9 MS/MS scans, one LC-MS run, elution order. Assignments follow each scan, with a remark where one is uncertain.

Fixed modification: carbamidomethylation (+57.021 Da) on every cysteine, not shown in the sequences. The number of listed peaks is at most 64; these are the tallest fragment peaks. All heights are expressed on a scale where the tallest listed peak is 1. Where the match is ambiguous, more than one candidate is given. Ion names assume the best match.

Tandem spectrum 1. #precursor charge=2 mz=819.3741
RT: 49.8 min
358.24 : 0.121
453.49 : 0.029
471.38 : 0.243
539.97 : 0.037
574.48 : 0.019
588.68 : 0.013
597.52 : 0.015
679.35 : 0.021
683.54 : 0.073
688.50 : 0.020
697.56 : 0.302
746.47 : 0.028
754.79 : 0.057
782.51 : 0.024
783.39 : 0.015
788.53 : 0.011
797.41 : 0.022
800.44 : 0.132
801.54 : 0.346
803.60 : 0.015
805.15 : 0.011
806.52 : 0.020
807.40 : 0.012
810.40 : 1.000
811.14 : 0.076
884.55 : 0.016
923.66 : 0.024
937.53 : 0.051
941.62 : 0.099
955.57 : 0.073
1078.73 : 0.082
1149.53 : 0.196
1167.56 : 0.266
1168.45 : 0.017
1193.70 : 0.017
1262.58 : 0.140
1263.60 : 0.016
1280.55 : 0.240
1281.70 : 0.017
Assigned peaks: 358.24 [y3], 471.38 [y4], 683.54 [y6], 797.41 [y7], 941.62 [y9], 1078.73 [y10], 539.97 [y10²⁺], 955.57 [b9], 1167.56 [b11], 1280.55 [b12], 453.49 [y4-H2O], 923.66 [y9-H2O], 688.50 [y13-H2O²⁺], 679.35 [b6-H2O], 937.53 [b9-H2O], 1149.53 [b11-H2O], 1262.58 [b12-H2O], 697.56 [b6 or y13²⁺], 810.40 [precursor-H2O²⁺], 1168.45 [b11 iso1], 1281.70 [b12 iso1]
Top candidate: EDSLDHGSNPDLPNK
ID confidence: very strong
Competing matches: nothing close
Precursor error: +0.5 ppm | Source protein: Twinfilin-1 (TWF1, P53250) | Location: 301-315

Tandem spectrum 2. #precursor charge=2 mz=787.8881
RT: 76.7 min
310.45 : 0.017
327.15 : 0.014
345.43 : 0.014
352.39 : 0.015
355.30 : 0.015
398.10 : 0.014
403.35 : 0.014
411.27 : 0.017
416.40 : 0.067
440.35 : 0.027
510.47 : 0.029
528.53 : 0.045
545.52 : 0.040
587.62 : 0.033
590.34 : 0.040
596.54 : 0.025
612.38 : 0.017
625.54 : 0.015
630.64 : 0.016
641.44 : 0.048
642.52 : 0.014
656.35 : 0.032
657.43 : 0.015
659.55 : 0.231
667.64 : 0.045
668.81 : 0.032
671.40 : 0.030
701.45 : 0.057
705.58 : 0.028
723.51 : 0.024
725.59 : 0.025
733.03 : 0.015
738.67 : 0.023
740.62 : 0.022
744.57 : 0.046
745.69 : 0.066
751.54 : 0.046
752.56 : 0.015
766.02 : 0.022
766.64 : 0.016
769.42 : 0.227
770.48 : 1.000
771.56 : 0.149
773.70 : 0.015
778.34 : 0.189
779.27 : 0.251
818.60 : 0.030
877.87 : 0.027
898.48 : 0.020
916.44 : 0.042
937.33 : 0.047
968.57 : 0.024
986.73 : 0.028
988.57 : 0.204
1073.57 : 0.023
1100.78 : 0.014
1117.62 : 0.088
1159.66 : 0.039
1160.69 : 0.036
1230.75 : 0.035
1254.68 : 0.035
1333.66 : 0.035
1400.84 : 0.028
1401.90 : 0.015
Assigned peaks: 416.40 [y3], 545.52 [y4], 659.55 [y5], 988.57 [y8], 1117.62 [y9], 1230.75 [y10], 723.51 [y12²⁺], 916.44 [b8], 1159.66 [b10], 1400.84 [b12], 641.44 [y5-H2O], 440.35 [b4-H2O], 656.35 [b6-H2O], 769.42 [b7-H2O], 770.48 [b7-NH3], 898.48 [b8-H2O], 1254.68 [b11-H2O], 779.27 [precursor-H2O²⁺], 771.56 [b7-NH3 iso1], 1401.90 [b12 iso1]
Top candidate: ESQIESLENEIQR
ID confidence: very strong
Competing matches: nothing close
Precursor error: +2.1 ppm | Source protein: Protein MUM2 (MUM2, P38236) | Location: 201-213

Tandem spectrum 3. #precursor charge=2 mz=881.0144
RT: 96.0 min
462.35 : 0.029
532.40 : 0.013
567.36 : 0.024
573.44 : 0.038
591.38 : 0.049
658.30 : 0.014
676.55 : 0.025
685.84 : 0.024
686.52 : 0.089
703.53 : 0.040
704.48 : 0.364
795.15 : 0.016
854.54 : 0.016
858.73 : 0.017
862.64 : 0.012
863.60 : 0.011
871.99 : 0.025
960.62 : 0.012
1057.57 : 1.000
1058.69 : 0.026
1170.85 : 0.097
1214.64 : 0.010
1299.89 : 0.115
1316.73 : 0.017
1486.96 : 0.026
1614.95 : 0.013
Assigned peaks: nothing assigned
Top candidate: unassigned

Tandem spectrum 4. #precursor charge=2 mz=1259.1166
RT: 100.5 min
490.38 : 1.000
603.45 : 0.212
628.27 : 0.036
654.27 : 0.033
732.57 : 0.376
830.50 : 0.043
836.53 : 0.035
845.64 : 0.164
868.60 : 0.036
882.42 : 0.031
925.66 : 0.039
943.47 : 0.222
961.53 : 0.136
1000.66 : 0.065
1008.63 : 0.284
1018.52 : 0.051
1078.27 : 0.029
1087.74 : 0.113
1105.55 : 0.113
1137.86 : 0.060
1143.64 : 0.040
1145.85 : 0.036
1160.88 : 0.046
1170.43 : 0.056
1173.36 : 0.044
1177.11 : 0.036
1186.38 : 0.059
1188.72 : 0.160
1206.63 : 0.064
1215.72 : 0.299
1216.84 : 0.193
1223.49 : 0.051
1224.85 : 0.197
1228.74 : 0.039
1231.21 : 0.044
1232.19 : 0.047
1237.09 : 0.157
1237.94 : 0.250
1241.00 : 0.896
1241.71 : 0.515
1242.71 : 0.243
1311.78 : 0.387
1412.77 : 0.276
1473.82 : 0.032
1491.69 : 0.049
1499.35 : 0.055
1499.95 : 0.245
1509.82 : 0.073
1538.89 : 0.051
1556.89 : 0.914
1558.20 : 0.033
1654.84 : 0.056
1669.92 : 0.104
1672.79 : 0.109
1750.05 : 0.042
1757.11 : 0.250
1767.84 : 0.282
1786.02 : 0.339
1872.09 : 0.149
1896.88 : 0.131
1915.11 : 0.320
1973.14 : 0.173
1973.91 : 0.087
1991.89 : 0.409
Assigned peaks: 490.38 [y4], 603.45 [y5], 732.57 [y6], 845.64 [y7], 1008.63 [y8], 1137.86 [y9], 1224.85 [y10], 1311.78 [y11], 1412.77 [y12], 1499.95 [y13], 1556.89 [y14], 1669.92 [y15], 1757.11 [y16], 1872.09 [y17], 1973.14 [y18], 961.53 [b10], 1018.52 [b11], 1105.55 [b12], 1206.63 [b13], 1509.82 [b16], 1672.79 [b17], 1786.02 [b18], 1915.11 [b19], 1538.89 [y14-H2O], 628.27 [b7-H2O], 830.50 [b9-H2O], 943.47 [b10-H2O], 1000.66 [b11-H2O], 1087.74 [b12-H2O], 1188.72 [b13-H2O], 1491.69 [b16-H2O], 1654.84 [b17-H2O], 1767.84 [b18-H2O], 1896.88 [b19-H2O]
Top candidate: ASATDVTDSLGSTSSEYIEIPFVK
ID confidence: very strong
Competing matches: nothing close
Precursor error: +0.7 ppm | Source protein: Choline kinase (CKI1, P20485) | Location: 84-107

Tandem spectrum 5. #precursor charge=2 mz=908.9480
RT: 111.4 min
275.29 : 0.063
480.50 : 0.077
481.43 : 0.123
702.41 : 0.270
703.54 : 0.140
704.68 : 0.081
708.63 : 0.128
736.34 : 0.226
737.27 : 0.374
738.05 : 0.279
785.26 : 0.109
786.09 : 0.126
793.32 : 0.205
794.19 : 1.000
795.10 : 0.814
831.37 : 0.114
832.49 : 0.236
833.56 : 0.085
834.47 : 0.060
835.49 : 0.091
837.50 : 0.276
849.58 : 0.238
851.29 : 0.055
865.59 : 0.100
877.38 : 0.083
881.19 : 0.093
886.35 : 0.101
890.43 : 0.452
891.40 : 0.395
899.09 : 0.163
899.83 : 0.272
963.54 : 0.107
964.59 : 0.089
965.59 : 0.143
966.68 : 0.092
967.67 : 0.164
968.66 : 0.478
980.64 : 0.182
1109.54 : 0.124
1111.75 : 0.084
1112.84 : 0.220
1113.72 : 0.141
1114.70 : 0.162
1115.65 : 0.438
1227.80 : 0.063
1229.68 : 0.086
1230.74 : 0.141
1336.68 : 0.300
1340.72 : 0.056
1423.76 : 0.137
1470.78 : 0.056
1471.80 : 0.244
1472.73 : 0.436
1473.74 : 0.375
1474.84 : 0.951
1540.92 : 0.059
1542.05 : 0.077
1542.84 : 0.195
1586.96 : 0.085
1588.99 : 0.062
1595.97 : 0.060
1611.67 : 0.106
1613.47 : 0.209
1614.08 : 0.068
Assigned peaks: nothing assigned
Top candidate: no peptide assigned

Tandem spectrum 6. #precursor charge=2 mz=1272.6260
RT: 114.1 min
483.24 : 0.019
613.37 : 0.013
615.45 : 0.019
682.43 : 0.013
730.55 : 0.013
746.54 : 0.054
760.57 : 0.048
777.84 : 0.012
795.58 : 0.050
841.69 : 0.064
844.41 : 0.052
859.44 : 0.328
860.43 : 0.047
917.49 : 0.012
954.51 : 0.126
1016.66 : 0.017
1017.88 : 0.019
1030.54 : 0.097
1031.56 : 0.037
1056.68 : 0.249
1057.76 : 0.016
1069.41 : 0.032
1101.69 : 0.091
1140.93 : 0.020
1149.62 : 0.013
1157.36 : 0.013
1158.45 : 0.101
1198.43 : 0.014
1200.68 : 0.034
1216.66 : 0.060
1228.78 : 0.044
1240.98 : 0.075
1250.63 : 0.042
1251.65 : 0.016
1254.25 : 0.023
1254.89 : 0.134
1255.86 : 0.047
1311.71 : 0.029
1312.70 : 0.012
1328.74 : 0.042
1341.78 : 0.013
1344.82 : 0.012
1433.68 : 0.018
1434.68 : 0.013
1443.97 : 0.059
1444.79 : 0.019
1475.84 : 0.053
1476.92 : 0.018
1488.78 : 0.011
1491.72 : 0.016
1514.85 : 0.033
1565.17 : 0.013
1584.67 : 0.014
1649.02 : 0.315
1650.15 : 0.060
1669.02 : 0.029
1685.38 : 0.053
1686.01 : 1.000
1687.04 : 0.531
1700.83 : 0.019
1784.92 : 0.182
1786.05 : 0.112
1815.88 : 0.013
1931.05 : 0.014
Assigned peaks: 844.41 [y8], 1030.54 [y9], 1101.69 [y10], 1200.68 [y11], 1328.74 [y12], 1475.84 [y13], 1686.01 [y15], 1784.92 [y16], 760.57 [b7], 859.44 [b8], 1216.66 [b11], 1443.97 [b13], 1514.85 [b14], 1311.71 [y12-NH3], 1669.02 [y15-NH3], 841.69 [b8-H2O], 860.43 [b8 iso1], 1031.56 [y9 iso1], 1312.70 [y12-NH3 iso1], 1444.79 [b13 iso1], 1476.92 [y13 iso1], 1687.04 [y15 iso1], 1786.05 [y16 iso1]
Top candidate: IGM[Oxidation]AEEIVPLFQVAWNDAANPDK
ID confidence: strong
Competing matches: nothing close
Precursor error: +0.3 ppm | Source protein: Acetyl-CoA carboxylase (ACC1, Q00955) | Location: 1629-1651

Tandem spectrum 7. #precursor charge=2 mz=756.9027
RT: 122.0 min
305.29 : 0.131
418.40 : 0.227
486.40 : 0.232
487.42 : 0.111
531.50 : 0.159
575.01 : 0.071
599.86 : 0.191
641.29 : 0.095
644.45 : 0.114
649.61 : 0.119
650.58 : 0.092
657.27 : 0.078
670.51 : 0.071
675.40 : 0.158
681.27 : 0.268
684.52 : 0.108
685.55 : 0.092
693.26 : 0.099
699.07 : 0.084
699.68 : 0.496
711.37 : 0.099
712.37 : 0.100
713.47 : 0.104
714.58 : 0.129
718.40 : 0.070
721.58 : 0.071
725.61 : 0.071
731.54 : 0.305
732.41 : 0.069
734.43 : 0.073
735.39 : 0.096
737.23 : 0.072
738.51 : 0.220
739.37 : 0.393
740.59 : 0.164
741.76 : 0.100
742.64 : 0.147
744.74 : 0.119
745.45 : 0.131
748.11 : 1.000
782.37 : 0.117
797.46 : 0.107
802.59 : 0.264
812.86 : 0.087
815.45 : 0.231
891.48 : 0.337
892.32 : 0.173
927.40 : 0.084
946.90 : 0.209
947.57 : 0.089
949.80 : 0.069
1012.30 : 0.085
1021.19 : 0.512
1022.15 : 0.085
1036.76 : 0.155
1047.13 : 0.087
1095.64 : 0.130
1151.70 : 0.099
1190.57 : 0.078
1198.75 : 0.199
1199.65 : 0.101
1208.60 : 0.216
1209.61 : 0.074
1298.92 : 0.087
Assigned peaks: 305.29 [y3], 418.40 [y4], 531.50 [y5], 644.45 [y6], 731.54 [y7], 802.59 [y8], 949.80 [y9], 1036.76 [y10], 1151.70 [y11], 1298.92 [y12], 711.37 [b6], 782.37 [b7], 1095.64 [b10], 1208.60 [b11], 714.58 [y7-NH3], 1190.57 [b11-H2O], 748.11 [precursor-H2O²⁺], 732.41 [y7 iso1], 1209.61 [b11 iso1]
Top candidate: VDFDSFASLLLTGK
ID confidence: very strong
Competing matches: nothing close
Precursor error: +2.4 ppm | Source protein: Protein SCD5 (SCD5, P34758) | Location: 241-254

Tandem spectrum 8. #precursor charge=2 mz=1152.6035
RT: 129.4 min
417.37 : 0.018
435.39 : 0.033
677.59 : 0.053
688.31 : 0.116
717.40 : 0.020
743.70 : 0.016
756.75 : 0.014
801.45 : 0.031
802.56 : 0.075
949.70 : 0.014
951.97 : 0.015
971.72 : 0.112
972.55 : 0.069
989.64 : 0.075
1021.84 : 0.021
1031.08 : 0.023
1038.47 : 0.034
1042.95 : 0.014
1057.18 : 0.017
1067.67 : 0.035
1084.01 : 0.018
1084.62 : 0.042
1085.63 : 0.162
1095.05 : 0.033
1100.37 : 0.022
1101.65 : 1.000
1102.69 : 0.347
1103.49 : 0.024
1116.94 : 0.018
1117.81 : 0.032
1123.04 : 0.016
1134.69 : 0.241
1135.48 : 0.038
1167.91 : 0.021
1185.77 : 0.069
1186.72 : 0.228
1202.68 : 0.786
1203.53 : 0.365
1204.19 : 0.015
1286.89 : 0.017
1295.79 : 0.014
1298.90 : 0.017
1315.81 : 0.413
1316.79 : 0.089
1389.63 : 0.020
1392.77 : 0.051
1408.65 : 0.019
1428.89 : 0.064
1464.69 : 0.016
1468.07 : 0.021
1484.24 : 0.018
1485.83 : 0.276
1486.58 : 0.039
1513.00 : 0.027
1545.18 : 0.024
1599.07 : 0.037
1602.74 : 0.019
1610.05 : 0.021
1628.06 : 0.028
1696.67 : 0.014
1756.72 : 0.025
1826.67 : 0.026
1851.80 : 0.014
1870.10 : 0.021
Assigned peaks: 435.39 [y3], 677.59 [y5], 1101.65 [y9], 1202.68 [y10], 1315.81 [y11], 1428.89 [y12], 1485.83 [y13], 1599.07 [y14], 989.64 [b9], 1628.06 [b15], 1870.10 [b17], 688.31 [b6-H2O], 801.45 [b7-H2O], 802.56 [b7-NH3], 971.72 [b9-H2O], 1085.63 [b10-NH3], 1186.72 [b11-NH3], 1610.05 [b15-H2O], 1203.53 [y10 iso1], 1316.79 [y11 iso1]
Top candidate: EMAFNLLGLLTPEVVELCQK
ID confidence: strong
Competing matches: nothing close
Precursor error: +0.8 ppm | Source protein: Fatty acid synthase subunit alpha (FAS2, P19097) | Location: 900-919

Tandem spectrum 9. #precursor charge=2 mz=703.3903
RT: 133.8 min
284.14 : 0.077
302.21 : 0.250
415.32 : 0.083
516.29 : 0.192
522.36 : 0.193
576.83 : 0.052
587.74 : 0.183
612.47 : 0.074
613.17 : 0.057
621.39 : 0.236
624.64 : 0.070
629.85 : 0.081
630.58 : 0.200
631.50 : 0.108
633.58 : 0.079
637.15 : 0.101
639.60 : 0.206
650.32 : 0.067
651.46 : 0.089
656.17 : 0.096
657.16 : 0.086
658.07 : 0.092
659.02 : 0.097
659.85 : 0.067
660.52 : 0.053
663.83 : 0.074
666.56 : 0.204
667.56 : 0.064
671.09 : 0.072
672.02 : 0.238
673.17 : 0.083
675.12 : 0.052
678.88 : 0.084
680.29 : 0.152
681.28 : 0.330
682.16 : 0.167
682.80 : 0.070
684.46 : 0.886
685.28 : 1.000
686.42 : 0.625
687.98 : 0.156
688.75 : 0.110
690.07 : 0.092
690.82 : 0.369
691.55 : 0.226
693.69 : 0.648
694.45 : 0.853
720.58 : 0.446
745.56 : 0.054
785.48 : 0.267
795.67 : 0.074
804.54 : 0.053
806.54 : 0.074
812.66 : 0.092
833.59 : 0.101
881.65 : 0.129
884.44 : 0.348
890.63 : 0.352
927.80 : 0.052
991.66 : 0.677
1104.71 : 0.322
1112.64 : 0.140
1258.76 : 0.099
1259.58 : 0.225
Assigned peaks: 522.36 [y4], 621.39 [y5], 720.58 [y6], 833.59 [y7], 890.63 [y8], 991.66 [y9], 1104.71 [y10], 302.21 [b2], 415.32 [b3], 516.29 [b4], 785.48 [b7], 884.44 [b8], 1112.64 [b10], 1259.58 [b11], 284.14 [b2-H2O], 694.45 [precursor-H2O²⁺]
Top candidate: DWITGIVVDLFK
ID confidence: very strong
Competing matches: nothing close
Precursor error: +0.5 ppm | Source protein: Pre-rRNA-processing protein TSR2 (TSR2, Q06672) | Location: 64-75

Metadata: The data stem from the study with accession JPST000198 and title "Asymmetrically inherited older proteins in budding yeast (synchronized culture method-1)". Material from Saccharomyces cerevisiae was analysed. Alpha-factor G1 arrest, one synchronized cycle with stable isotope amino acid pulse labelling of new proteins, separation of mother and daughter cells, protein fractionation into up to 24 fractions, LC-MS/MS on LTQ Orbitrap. The sample: material: mother cells; treatment: alpha-factor synchronization; time: one cell cycle after G1 release; fraction: fraction 2. Digest: trypsin. The mass spectrometer used for acquisition was LTQ Orbitrap. Expect fragment mass errors of up to 0.5 m/z.